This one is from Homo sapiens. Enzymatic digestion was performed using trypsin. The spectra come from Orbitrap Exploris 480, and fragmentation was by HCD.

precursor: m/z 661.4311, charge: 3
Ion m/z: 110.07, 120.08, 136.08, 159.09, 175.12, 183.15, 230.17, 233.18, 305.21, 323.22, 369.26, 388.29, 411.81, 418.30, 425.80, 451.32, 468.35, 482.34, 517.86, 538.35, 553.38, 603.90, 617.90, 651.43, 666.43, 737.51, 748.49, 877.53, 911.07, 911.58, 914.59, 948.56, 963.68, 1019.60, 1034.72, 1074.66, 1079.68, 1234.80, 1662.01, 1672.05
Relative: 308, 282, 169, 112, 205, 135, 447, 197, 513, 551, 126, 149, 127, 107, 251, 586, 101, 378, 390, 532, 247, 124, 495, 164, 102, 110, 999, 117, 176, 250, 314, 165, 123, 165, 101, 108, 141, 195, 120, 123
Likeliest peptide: [TMTpro]-K[TMTpro]LLAAEPLSK[TMTpro]
Confidence in the match: 99%
Modified residues: a TMTpro tag on the N-terminus, a TMTpro tag on K1 and a TMTpro tag on K10
Bond coverage: 9 of 9
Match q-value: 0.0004
Species: Homo sapiens
Measured neutral mass: 1981.271 Da
Fragment assignments: 305.21: whole tag; 369.26: b1++; 425.80: b2++; 451.32: y1; 482.34: b3++; 517.86: b4++; 538.35: y2; 553.38: b5++; 617.90: b6++; 651.43: y3; 666.43: b7++; 737.51: b1; 748.49: y4; 877.53: y5; 948.56: y6; 963.68: b3; 1019.60: y7; 1034.72: b4; 1234.80: b6